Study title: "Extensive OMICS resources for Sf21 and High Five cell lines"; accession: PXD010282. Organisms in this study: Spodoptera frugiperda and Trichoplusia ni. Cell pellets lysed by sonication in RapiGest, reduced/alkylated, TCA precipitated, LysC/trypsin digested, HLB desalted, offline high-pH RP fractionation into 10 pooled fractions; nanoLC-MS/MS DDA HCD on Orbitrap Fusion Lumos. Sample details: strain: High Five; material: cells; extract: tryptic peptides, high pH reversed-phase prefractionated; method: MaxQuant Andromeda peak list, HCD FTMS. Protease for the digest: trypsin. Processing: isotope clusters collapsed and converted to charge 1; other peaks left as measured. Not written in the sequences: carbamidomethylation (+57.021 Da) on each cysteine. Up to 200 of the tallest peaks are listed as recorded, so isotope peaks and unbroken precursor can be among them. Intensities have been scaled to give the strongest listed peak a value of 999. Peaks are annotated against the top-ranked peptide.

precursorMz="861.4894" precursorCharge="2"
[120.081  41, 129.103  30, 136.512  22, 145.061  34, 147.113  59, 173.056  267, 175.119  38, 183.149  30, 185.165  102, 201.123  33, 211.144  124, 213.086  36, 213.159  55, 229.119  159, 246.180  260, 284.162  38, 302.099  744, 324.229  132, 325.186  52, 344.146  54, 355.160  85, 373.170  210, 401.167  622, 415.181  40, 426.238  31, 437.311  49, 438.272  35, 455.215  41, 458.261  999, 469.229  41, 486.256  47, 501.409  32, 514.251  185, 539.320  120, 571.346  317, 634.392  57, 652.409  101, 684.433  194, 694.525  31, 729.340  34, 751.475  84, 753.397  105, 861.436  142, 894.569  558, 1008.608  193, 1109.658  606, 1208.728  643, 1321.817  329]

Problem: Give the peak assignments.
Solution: 147.113 -> y_1 | 246.180 -> y_2 | 458.261 -> y_4 | 571.346 -> y_5 | 684.433 -> y_6 | 894.569 -> y_8 | 1008.608 -> y_9 | 1109.658 -> y_10 | 1208.728 -> y_11 | 1321.817 -> y_12 | 173.056 -> b_2 | 302.099 -> b_3 | 401.167 -> b_4 | 514.251 -> b_5 | 129.103 -> y_1-H2O | 652.409 -> y_12-H2O 2+ | 145.061 -> a_2 | 373.170 -> a_4 | 486.256 -> a_5 | 183.149 -> PL-CO internal | 185.165 -> VI-CO internal | 201.123 -> VT internal | 211.144 -> PL internal | 213.086 -> PD internal | 213.159 -> VI internal | 229.119 -> EV internal | 324.229 -> PLL internal | 325.186 -> NPL internal | 344.146 -> DEV internal | 426.238 -> TNPL internal | 437.311 -> PLLL internal | 438.272 -> NPLL internal

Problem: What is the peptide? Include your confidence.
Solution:
1. GDEVIVTNPLLLPDVK [0.99]

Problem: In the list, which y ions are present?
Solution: y1, y2, y4, y5, y6, y8, y9, y10, y11 and y12.

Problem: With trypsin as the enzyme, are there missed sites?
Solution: Zero.

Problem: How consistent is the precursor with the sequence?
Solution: +1.8 ppm, based on a calculated m/z of 861.4878.